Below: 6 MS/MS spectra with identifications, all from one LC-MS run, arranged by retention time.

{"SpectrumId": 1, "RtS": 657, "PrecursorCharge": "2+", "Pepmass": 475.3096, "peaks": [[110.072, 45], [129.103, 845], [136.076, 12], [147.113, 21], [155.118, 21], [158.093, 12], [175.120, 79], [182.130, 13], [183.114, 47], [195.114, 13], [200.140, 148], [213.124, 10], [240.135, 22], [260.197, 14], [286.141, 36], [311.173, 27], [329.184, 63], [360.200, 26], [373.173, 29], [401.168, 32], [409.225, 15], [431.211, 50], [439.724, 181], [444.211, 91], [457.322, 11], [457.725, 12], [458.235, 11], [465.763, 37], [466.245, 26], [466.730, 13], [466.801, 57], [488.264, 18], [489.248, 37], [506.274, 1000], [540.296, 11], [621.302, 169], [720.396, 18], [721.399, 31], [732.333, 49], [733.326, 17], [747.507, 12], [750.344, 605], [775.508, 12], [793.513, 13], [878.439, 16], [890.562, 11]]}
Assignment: RVIHLGVR
Confidence: 0.85
Runners-up: something else (0.15)
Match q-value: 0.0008
Taxon: Nitratidesulfovibrio vulgaris
Precursor neutral mass: 948.605 Da
Order not shown by the fragments: V2-V7
Marked peaks: 175.120 is y1, 466.801 is precursor-NH3++, 110.072 is H immonium, 793.513 is y7, 158.093 is y1-NH3, 775.508 is b7

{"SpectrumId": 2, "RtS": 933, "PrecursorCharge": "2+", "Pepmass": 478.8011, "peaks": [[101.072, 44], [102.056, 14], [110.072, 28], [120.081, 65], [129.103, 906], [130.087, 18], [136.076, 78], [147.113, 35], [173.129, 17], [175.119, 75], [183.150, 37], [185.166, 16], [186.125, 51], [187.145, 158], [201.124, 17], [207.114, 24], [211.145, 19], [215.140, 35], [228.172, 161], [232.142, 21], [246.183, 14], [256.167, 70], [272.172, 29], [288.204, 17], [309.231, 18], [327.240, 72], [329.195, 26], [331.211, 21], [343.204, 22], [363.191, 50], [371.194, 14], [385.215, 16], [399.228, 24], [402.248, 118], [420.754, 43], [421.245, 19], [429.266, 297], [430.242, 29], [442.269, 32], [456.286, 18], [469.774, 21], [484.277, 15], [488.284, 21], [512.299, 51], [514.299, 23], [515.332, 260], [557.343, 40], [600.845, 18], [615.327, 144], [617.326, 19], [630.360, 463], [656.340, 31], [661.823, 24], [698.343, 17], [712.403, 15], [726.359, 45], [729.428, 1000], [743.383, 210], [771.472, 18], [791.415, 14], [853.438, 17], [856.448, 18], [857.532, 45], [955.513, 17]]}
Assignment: VKVDIAVGR
Confidence: 0.99
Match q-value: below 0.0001
Taxon: Nitratidesulfovibrio vulgaris
Precursor neutral mass: 955.588 Da
Order not shown by the fragments: none
Marked peaks: 729.428 is y7, 630.360 is y6, 429.266 is y8++, 515.332 is y5, 228.172 is b2, 402.248 is y4, 175.119 is y1, 327.240 is b3, 857.532 is y8, 420.754 is y8-NH3++, 442.269 is b4, 399.228 is internal VDIA, 232.142 is y2, 331.211 is y3, 211.145 is b2-NH3, 456.286 is internal KVDI, 309.231 is b3-H2O, 712.403 is y7-NH3

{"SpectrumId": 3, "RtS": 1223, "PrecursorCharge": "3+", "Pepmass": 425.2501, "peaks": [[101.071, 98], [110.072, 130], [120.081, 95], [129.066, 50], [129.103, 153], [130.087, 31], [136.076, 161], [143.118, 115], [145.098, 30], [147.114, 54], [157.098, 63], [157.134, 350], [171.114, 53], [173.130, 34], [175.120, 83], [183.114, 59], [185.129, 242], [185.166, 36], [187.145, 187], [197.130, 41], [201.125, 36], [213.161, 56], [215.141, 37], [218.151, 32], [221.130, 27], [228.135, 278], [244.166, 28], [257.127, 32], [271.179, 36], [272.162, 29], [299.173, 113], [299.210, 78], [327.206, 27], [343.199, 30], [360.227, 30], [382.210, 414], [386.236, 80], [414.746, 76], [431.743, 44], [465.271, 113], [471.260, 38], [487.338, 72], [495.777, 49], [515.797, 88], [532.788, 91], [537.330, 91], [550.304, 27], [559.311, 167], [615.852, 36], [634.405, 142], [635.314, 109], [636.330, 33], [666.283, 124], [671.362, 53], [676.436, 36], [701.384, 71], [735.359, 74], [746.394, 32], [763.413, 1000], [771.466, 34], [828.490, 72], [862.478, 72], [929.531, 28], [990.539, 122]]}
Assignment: IAVGAVPESFRK
Confidence: 0.90
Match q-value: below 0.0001
Taxon: Nitratidesulfovibrio vulgaris
Precursor neutral mass: 1272.728 Da
Order not shown by the fragments: I1-A2, G4-A5, P7-R11
Marked peaks: 763.413 is y6, 382.210 is y6++, 157.134 is a2, 228.135 is internal AVG, 185.129 is b2, 129.103 is y1-H2O, 990.539 is y9, 299.173 is internal AVGA, 120.081 is F immonium, 862.478 is y7, 147.114 is y1, 495.777 is y9++, 431.743 is y7++, 746.394 is y6-NH3, 130.087 is y1-NH3, 327.206 is internal VGAV
Likely co-fragmented peptide: TLGAQISTTGHFAIKR (4+, m/z 425.99): 175.120 is y1, 215.141 is b2, 272.162 is b3, 343.199 is b4, 471.260 is b5, 487.338 is y4, 634.405 is y5, 771.466 is y6, 828.490 is y7, 929.531 is y8

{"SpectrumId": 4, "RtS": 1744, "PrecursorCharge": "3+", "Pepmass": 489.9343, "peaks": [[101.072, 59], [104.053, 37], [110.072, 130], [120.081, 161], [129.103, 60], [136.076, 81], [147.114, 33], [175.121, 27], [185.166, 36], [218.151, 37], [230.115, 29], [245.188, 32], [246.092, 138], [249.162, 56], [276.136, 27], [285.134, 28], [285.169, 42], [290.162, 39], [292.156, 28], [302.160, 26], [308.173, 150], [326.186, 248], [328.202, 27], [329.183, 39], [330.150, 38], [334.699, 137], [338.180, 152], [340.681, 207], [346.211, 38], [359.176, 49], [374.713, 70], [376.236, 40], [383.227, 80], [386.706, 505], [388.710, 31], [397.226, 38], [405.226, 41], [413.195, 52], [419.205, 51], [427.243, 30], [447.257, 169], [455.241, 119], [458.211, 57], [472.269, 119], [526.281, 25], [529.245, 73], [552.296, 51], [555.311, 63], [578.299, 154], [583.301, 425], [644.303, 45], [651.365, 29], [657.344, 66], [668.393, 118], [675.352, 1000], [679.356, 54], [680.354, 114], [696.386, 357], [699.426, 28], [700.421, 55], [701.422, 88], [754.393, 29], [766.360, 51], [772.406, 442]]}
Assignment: GLHFQLPPMTQAK
Confidence: 0.99
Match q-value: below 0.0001
Taxon: Nitratidesulfovibrio vulgaris
Precursor neutral mass: 1466.781 Da
Order not shown by the fragments: G1-H3
Marked peaks: 675.352 is y6, 386.706 is y7++, 772.406 is y7, 583.301 is b5, 696.386 is b6, 447.257 is y4, 120.081 is F immonium, 578.299 is y5, 338.180 is y6++, 308.173 is b3, 110.072 is H immonium, 455.241 is b4, 668.393 is a6, 529.245 is internal PMTQA, 657.344 is y6-H2O, 129.103 is y1-H2O, 101.072 is Q immonium, 458.211 is internal PMTQ, 679.356 is b6-NH3, 413.195 is internal HFQ, 329.183 is y3-NH3, 290.162 is b3-H2O, 330.150 is internal PMT, 346.211 is y3, 397.226 is b7++, 218.151 is y2, 104.053 is M immonium, 147.114 is y1, 388.710 is b7-NH3++, 754.393 is y7-H2O, 230.115 is internal TQ, 285.134 is internal HF, 292.156 is b5++, 276.136 is internal FQ, 328.202 is y3-H2O, 526.281 is internal LHFQ

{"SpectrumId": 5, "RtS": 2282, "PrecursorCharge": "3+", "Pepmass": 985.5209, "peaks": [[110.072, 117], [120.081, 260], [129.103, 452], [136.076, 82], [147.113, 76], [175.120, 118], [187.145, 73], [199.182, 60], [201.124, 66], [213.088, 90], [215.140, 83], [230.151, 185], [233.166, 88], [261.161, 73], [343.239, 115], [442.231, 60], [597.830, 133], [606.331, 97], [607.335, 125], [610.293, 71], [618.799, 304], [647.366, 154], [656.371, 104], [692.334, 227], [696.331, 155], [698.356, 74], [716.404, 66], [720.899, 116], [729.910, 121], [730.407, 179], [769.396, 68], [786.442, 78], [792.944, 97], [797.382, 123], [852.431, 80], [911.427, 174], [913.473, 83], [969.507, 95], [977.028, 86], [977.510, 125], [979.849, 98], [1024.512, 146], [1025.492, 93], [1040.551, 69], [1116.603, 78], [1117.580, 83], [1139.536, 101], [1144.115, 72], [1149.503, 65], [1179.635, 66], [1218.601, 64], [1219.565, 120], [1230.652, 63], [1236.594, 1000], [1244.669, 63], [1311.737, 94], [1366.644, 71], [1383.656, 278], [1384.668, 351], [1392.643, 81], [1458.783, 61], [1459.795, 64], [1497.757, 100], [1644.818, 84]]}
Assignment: TKLPGSTVAGQATVFIFPDLNTGNNTYK
Confidence: 0.90
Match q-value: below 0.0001
Taxon: Nitratidesulfovibrio vulgaris
Precursor neutral mass: 2953.541 Da
Order not shown by the fragments: T1-K2, P4-V14, G23-Y27
Marked peaks: 1236.594 is y11, 129.103 is y1-H2O, 1384.668 is y12 isotope, 618.799 is y11++, 1383.656 is y12, 120.081 is F immonium, 692.334 is y12++, 230.151 is b2, 730.407 is b15++ isotope, 911.427 is y8, 696.331 is y6, 647.366 is b14-H2O++, 1024.512 is y9, 597.830 is b13-H2O++, 797.382 is y7, 729.910 is b15++, 1219.565 is y11-NH3, 720.899 is b15-H2O++, 343.239 is b3, 656.371 is b14++, 1139.536 is y10, 979.849 is precursor-NH3+++, 1311.737 is b14, 213.088 is internal PD, 233.166 is internal FI-CO, 913.473 is y16-H2O++, 136.076 is Y immonium, 786.442 is b16++, 147.113 is y1, 261.161 is internal FI, 1366.644 is y12-NH3, 610.293 is y11-NH3++, 201.124 is internal TV, 442.231 is internal PGSTV

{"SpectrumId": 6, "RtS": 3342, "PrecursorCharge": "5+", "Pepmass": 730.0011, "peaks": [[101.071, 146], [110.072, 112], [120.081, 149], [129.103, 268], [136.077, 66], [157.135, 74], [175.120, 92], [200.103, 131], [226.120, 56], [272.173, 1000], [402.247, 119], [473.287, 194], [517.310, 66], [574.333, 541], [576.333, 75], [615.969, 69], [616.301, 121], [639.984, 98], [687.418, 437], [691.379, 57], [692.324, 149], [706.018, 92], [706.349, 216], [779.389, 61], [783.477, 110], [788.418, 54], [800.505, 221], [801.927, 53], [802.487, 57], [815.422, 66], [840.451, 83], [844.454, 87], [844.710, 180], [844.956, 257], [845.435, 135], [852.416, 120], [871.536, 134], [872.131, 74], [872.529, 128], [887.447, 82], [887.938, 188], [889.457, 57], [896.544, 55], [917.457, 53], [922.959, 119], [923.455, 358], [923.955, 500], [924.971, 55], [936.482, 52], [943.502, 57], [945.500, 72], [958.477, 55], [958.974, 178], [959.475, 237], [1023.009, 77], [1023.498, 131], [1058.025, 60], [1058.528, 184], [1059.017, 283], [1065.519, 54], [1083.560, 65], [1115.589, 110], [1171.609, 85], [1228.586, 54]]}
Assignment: KDILVVDLHPVEDEINKLAQYAKALENSLDPR
Confidence: 0.90
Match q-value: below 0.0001
Taxon: Methanococcus maripaludis
Precursor neutral mass: 3644.969 Da
Order not shown by the fragments: K1-L8, P10-E14, I15-K17, A19-D30
Marked peaks: 272.173 is y2, 844.956 is y15++, 101.071 is Q immonium, 110.072 is H immonium, 175.120 is y1, 136.077 is Y immonium, 517.310 is b9++, 226.120 is b2-H2O, 896.544 is b8, 788.418 is y14++, 801.927 is b14++
Likely co-fragmented peptide: KEFGTEPGAFYKEAFAAAQALLTAVQR (4+, m/z 729.39): 402.247 is y3, 473.287 is y4, 574.333 is y5, 687.418 is y6, 692.324 is b6, 800.505 is y7, 871.536 is y8

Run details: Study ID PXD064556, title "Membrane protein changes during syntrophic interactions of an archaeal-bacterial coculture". The study covers Nitratidesulfovibrio vulgaris str. Hildenborough and Methanococcus maripaludis S2. Sample details: material: whole cells; medium: CCMA medium, anaerobic, 37 °C; time: stationary phase. Cleaved with trypsin. Spectra from Orbitrap Exploris 480, fragmentation method HCD.